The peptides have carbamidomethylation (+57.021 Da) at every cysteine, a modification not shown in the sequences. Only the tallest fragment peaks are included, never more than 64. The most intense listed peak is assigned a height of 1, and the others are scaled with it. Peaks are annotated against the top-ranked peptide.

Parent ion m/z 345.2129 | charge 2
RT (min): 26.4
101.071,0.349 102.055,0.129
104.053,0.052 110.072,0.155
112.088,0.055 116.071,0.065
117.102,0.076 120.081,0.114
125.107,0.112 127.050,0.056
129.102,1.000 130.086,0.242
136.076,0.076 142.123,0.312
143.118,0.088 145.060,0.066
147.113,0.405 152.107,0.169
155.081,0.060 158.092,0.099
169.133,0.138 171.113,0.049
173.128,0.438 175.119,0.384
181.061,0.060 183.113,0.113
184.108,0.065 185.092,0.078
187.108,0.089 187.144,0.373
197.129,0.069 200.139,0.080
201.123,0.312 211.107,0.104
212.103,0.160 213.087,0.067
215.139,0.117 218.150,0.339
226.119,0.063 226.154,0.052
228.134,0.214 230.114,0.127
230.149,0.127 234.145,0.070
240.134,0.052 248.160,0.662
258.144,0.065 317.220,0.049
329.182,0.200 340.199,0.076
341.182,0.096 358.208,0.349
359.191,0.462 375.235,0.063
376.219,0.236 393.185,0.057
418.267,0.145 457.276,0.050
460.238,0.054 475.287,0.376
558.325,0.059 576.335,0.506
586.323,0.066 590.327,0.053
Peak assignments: 147.11 = y1 +K | 418.27 = y4 +SAL | 475.29 = y5 +G | 215.14 = b2 +TL | 359.19 = b4 +GS | 129.10 = y1-H2O | 130.09 = y1-NH3 | 201.12 = y4-NH3^2 | 457.28 = y5-H2O | 197.13 = b2-H2O | 341.18 = b4-H2O | 187.14 = a2 | 240.13 = int. LGS-H2O | 258.14 = int. LGS | 329.18 = int. LGSA
Rank 1: TLGSALK
Confidence: 40%
Could also be: LSASALK 25%; LSAGTLK 20%
The fragments do not clearly separate these candidates.
Observed mass: 688.411 Da

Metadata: Sample organism: Mus musculus. Conditions of this sample: strain: C57BL/6J; material: hippocampus; time: 7 days after status epilepticus induction. The protease used was trypsin. Note that the instrument was Q Exactive.